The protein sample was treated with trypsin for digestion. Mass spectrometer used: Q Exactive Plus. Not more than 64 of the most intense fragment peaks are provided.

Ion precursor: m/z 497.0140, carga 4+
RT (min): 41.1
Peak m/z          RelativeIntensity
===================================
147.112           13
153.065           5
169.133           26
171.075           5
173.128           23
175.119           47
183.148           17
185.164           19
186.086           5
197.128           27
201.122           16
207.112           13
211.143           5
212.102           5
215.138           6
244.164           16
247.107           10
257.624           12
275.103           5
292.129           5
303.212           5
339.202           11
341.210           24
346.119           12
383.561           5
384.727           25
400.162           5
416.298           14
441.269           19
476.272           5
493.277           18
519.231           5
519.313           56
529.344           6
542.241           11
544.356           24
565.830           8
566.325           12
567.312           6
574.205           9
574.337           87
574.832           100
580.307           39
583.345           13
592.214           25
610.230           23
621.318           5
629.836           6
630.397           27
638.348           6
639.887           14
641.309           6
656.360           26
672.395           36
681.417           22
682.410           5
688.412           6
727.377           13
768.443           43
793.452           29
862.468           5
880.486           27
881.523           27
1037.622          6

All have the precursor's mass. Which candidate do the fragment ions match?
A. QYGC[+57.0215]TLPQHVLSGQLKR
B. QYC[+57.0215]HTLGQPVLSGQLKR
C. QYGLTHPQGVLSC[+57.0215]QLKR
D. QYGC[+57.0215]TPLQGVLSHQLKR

(D)
b and y ions matched in the spectrum: 10 for A, 6 for B, 5 for C and 17 for D.

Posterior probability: 99%
Annotation:
mz,ion
173.128,internal-LS-CO
175.119,y1
183.148,internal-PL-CO
186.086,internal-QG
201.122,internal-LS
211.143,internal-PL
275.103,b2-NH3
292.129,b2
303.212,y2
339.202,internal-PLQ
341.210,y5++
384.727,y6++
416.298,y3
441.269,y7++
519.313,y9++
544.356,y4
574.337,y10-H2O++
574.832,y10-NH3++
583.345,y10++
592.214,b5-H2O
610.230,b5
639.887,y11++
681.417,y5
688.412,y12++
768.443,y6
881.523,y7
1037.622,y9